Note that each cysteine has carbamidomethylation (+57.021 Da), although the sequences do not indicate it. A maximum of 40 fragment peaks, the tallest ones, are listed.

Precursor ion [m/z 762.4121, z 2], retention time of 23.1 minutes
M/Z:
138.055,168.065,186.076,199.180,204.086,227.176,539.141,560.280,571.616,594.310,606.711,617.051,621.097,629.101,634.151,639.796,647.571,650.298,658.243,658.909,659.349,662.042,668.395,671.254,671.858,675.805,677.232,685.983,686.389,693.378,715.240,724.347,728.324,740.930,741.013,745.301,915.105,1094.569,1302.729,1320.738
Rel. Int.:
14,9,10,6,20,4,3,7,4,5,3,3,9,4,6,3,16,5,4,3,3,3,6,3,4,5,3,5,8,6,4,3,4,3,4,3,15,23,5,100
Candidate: not identified
Neutral mass: 1522.810 Da

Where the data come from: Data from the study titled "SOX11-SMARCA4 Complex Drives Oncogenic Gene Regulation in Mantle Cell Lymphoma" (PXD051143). Sample source (organism): Homo sapiens. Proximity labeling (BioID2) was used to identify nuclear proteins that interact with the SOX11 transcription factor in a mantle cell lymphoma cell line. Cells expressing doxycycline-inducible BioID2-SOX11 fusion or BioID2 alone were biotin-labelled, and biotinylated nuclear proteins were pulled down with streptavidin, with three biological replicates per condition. Sample details: strain: JVM2; material: nuclear protein extract; genotype: BioID2 only (control); treatment: doxycycline 0.1 ug/mL and biotin 50 uM; time: 24 h; extract: streptavidin pull-down of biotinylated proteins. The digestion used trypsin. Tandem mass spectra were obtained on Orbitrap Fusion Lumos by means of HCD fragmentation.